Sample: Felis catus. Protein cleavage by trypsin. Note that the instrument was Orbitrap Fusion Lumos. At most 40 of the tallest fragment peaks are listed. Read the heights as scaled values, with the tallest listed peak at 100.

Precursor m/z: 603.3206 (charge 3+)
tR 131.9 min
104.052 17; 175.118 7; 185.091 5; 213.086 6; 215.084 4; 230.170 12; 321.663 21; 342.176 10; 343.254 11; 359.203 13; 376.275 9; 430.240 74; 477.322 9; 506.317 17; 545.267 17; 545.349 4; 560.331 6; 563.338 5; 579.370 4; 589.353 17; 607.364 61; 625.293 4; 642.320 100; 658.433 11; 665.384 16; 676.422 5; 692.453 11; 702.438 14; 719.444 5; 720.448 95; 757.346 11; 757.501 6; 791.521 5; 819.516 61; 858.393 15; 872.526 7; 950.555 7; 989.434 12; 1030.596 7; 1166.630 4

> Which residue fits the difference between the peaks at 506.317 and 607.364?
With a residue mass of 101.048, threonine (T) matches the gap of 101.047.

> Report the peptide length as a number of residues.
Length: 14 residues.

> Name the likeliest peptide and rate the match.
(+229.16)-LYTLVMTDPDAPSR
Estimated probability: 0.99
Next best: n/a

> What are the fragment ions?
m/z 175.12: y1
m/z 359.20: y3
m/z 430.24: y4
m/z 545.27: y5
m/z 642.32: y6
m/z 321.66: y6++
m/z 757.35: y7
m/z 858.39: y8
m/z 989.43: y9
m/z 343.25: b1
m/z 506.32: b2
m/z 607.36: b3
m/z 720.45: b4
m/z 819.52: b5
m/z 950.56: b6
m/z 1166.63: b8
m/z 342.18: y3-NH3
m/z 625.29: y6-NH3
m/z 589.35: b3-H2O
m/z 702.44: b4-H2O
m/z 579.37: a3
m/z 692.45: a4
m/z 791.52: a5
m/z 185.09: int PS
m/z 213.09: int DP
m/z 104.05: M immonium
m/z 230.17: cleaved tag